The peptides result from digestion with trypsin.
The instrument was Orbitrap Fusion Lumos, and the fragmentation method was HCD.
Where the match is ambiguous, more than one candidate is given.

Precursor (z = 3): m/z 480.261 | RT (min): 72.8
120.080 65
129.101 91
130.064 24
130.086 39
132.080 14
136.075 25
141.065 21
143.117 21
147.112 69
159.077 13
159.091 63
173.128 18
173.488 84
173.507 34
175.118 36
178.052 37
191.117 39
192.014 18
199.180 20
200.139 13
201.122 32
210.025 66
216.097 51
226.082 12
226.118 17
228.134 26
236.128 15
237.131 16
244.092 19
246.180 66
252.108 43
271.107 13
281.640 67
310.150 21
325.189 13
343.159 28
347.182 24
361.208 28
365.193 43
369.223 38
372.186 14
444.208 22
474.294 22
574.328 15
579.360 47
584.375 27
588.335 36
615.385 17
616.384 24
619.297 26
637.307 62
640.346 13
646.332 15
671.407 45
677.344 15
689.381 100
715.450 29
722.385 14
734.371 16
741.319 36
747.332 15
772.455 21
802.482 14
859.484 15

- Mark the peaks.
  147.112 is y1 +K; 246.180 is y2 +V; 361.208 is y3 +D; 474.294 is y4 +I; 588.335 is y5 +N; 689.381 is y6 +T; 859.484 is y8 +GL; 252.108 is b2 +HN; 365.193 is b3 +I; 637.307 is b6 +NTG; 129.101 is y1-H2O; 130.086 is y1-NH3; 347.182 is b3-H2O; 281.640 is b5-H2O++; 619.297 is b6-H2O; 310.150 is b6-H2O++; 343.159 is internal-NID; 444.208 is internal-TNID

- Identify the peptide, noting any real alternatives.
  HNINTGLTNIDVK - 0.99

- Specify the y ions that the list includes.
  y1, y2, y3, y4, y5, y6 and y8.